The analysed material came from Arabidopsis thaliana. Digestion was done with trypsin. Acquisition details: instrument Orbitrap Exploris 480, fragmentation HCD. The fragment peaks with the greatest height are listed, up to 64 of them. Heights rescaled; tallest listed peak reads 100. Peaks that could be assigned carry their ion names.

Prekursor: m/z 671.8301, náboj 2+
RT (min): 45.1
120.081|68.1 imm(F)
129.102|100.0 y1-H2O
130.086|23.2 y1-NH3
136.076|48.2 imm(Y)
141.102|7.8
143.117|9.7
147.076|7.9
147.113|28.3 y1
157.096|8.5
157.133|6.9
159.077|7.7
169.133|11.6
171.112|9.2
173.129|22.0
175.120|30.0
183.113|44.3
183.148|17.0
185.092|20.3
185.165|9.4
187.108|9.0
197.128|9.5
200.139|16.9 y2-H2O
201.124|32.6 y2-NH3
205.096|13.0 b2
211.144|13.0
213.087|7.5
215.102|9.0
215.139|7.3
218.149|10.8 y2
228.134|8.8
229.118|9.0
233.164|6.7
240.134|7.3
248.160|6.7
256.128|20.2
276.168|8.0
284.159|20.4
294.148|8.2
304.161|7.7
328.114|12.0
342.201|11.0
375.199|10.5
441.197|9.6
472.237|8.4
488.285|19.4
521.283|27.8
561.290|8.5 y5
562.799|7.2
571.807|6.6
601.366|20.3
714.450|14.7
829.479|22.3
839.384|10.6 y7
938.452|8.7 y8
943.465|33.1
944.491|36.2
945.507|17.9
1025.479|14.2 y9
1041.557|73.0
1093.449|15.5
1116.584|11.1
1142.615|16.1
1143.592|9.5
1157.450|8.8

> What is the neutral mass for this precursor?
Subtract 1.00728 from the m/z and multiply the result by 2: 1341.646 Da.

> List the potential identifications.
{"FGLSVDYVEDAK": 0.99}
Likely co-fragmented peptide: VTTPDDLLLAER, 2+, precursor 671.86. Ions: 175.120 is y1 | 304.161 is y2 | 375.199 is y3 | 488.285 is y4 | 601.366 is y5 | 714.450 is y6 | 829.479 is y7 | 1041.557 is y9